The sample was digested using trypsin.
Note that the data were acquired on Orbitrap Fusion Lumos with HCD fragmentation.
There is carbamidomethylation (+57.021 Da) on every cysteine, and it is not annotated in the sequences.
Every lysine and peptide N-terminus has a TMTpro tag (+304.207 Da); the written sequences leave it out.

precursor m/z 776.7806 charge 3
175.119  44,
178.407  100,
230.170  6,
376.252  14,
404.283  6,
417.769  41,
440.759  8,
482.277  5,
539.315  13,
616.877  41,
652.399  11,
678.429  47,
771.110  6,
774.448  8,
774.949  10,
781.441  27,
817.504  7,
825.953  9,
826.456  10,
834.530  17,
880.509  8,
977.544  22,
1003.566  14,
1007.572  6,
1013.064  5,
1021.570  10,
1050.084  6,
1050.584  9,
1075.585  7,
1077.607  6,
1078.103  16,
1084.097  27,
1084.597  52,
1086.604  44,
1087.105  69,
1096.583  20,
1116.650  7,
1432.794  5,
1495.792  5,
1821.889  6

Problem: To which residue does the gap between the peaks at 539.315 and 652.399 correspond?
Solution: Spacing 113.084 -> leucine or isoleucine (L/I), residue mass 113.084.

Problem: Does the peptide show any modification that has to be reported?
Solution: The answer is no.

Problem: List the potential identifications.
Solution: {"AYLEVTDVIADRPPPVIR": "almost certain"}

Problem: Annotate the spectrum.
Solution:
y1	175.12
y6	678.43
y7	834.53
y7^2	417.77
y11^2	616.88
y14^2	774.45
b1	376.25
b2	539.32
b3	652.40
b4	781.44
b5	880.51
b7	1096.58
b12^2	825.95
b17^2	1077.61
y7-NH3	817.50
y9-NH3	1003.57
y10-NH3	1116.65
precursor-NH3^3	771.11
y14^2 13C	774.95
b12^2 13C	826.46